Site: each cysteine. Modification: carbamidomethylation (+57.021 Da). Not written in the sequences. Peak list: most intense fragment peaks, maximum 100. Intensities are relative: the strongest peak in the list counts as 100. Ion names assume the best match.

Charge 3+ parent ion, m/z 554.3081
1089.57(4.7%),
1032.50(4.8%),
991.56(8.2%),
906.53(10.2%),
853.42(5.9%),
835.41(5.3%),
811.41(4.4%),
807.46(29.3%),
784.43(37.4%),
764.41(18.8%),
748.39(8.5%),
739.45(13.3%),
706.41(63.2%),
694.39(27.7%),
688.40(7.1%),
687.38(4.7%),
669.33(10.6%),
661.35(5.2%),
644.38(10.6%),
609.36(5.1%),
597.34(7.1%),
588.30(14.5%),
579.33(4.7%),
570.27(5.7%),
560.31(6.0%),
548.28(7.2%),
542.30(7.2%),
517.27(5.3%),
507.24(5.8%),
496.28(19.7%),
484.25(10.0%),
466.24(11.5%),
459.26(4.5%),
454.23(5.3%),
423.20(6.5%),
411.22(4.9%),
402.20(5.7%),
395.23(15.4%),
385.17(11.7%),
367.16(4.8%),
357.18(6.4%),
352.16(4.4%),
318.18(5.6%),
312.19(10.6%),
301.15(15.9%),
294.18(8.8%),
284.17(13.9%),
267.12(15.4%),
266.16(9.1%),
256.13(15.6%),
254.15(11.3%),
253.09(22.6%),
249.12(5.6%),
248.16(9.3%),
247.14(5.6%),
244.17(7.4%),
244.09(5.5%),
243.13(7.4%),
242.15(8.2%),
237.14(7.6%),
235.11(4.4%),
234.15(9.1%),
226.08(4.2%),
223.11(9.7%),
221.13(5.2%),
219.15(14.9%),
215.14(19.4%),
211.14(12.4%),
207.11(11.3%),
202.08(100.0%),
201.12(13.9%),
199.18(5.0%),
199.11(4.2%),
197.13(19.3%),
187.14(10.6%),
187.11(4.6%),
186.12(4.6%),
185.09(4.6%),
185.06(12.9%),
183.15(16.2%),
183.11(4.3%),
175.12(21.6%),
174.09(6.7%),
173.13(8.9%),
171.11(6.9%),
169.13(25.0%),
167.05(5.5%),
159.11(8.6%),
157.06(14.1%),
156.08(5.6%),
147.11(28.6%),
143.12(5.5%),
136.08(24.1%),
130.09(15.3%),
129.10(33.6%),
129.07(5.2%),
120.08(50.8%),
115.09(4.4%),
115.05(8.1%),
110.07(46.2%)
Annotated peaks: y1 175.12, y4 517.27, y5 588.30, y6 687.38, y7 784.43, b2 237.14, b4 466.24, b5 579.33, b7 764.41, Imm-H 110.07
Suggested sequence: HVTQLQGLPVAEVNR
Confidence: 90%
Chemical formula: C72H121N23O22 | Calculated monoisotopic mass: 1659.9057 Da | Precursor error: -1.9 ppm | Intensity explained: 14% | Bond coverage: 9 of 14 | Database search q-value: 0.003

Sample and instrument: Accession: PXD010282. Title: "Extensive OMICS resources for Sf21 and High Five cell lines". Species in the dataset: Spodoptera frugiperda and Trichoplusia ni. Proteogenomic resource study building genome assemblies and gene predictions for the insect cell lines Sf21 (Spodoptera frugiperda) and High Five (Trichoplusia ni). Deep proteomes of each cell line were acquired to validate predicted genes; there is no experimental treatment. Experimental condition: strain: Sf21; material: cells; extract: tryptic peptides, high pH reversed-phase prefractionated; method: MaxQuant Andromeda peak list, HCD FTMS. Peptides were produced with trypsin as the protease. Peaks come from MaxQuant's processed lists, in which most multiply charged fragments are given as 1+.